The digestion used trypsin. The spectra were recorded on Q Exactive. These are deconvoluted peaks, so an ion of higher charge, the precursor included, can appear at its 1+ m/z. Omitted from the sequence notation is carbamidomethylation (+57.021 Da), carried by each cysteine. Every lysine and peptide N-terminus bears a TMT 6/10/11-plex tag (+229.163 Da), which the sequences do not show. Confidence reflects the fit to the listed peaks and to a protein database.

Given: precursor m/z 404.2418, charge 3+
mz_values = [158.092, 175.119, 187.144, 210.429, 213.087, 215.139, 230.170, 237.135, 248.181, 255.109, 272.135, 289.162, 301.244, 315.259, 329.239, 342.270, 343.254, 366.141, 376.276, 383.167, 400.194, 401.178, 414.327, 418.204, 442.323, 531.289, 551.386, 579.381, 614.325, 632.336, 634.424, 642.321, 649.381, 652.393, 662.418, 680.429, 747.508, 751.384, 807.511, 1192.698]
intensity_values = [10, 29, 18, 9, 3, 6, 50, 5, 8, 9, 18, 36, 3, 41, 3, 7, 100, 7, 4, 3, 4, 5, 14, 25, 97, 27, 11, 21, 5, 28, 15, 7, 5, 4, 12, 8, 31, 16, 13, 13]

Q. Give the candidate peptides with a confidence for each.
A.
1) IVHTLENR (0.99)

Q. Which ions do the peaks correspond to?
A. 175.12 (y(1)), 289.16 (y(2)), 418.20 (y(3)), 531.29 (y(4)), 632.34 (y(5)), 343.25 (b(1)), 442.32 (b(2)), 579.38 (b(3)), 680.43 (b(4)), 158.09 (y(1)-NH3), 272.14 (y(2)-NH3), 400.19 (y(3)-H2O), 401.18 (y(3)-NH3), 614.33 (y(5)-H2O), 751.38 (y(6)-H2O), 662.42 (b(4)-H2O), 315.26 (a(1)), 414.33 (a(2)), 551.39 (a(3)), 187.14 (int. TL-CO), 215.14 (int. TL), 237.14 (int. VH), 230.17 (whole tag)

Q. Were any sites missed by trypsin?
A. No missed sites.